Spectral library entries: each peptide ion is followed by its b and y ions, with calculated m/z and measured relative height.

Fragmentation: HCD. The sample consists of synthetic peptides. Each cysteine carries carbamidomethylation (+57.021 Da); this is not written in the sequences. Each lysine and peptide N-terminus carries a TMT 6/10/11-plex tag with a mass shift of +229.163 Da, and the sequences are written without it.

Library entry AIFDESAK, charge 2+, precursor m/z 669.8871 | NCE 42
301.207 (rel. 100) [b1] 414.291 (rel. 46) [b2] 376.276 (rel. 39) [y1] 676.387 (rel. 27) [b4] 663.387 (rel. 23) [y4] 534.345 (rel. 20) [y3]
447.313 (rel. 14) [y2] 778.414 (rel. 14) [y5] 561.360 (rel. 8) [b3] 805.429 (rel. 7) [b5] 925.483 (rel. 7) [y6] 892.461 (rel. 4) [b6]

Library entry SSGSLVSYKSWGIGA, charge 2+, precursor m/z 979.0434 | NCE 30
849.467 (rel. 100) [b12²⁺] 906.009 (rel. 100) [b13²⁺] 661.372 (rel. 50) [b5] 684.400 (rel. 50) [b9²⁺] 727.916 (rel. 50) [b10²⁺] 760.440 (rel. 50) [b6]
820.946 (rel. 50) [y14²⁺] 934.520 (rel. 25) [b14²⁺] 1197.646 (rel. 25) [y9]

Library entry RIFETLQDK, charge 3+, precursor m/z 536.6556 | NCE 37
376.276 (rel. 100) [y1] 491.303 (rel. 98) [y2] 619.361 (rel. 95) [y3] 438.761 (rel. 50) [b5²⁺] 616.845 (rel. 50) [b8²⁺] 388.237 (rel. 46) [b4²⁺]
495.303 (rel. 32) [b6²⁺] 559.332 (rel. 30) [b7²⁺] 732.445 (rel. 23) [y4] 833.493 (rel. 18) [y5] 775.466 (rel. 14) [b4] 876.514 (rel. 14) [b5]
193.639 (rel. 11) [b1²⁺] 989.598 (rel. 11) [b6] 386.271 (rel. 7) [b1] 417.250 (rel. 7) [y5²⁺] 310.184 (rel. 5) [y3²⁺] 323.716 (rel. 5) [b3²⁺]
246.155 (rel. 4) [y2²⁺] 250.181 (rel. 4) [b2²⁺] 646.424 (rel. 4) [b3] 1117.657 (rel. 4) [b7] 1232.684 (rel. 4) [b8] 366.726 (rel. 2) [y4²⁺]
499.355 (rel. 2) [b2] 1222.688 (rel. 2) [y8]

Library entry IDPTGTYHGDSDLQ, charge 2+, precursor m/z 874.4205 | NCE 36
458.281 (rel. 100) [b2] 744.844 (rel. 66) [b12²⁺] 977.514 (rel. 40) [b7] 814.451 (rel. 31) [b6] 643.814 (rel. 23) [b10²⁺] 557.790 (rel. 16) [b8²⁺]
343.254 (rel. 15) [b1] 713.403 (rel. 11) [b5] 586.301 (rel. 9) [b9²⁺] 687.330 (rel. 8) [b11²⁺] 656.382 (rel. 6) [b4] 771.327 (rel. 5) [y7]
801.386 (rel. 4) [b13²⁺] 1114.573 (rel. 3) [b8] 1290.560 (rel. 3) [y12] 147.076 (rel. 2) [y1] 555.334 (rel. 2) [b3] 597.257 (rel. 2) [y11²⁺]
260.160 (rel. 1) [y2] 934.390 (rel. 1) [y8]

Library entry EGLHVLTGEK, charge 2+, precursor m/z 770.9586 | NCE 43
666.377 (rel. 100) [b4] 529.318 (rel. 86) [b3] 416.234 (rel. 81) [b2] 376.276 (rel. 43) [y1] 776.472 (rel. 40) [y5] 359.213 (rel. 39) [b1]
663.387 (rel. 35) [y4] 562.340 (rel. 33) [y3] 765.446 (rel. 31) [b5] 875.540 (rel. 16) [y6] 878.530 (rel. 11) [b6] 505.318 (rel. 10) [y2]
1012.599 (rel. 6) [y7] 563.345 (rel. 4) [y8²⁺] 1182.704 (rel. 3) [y9] 583.324 (rel. 2) [b9²⁺] 979.577 (rel. 2) [b7] 1165.641 (rel. 2) [b9]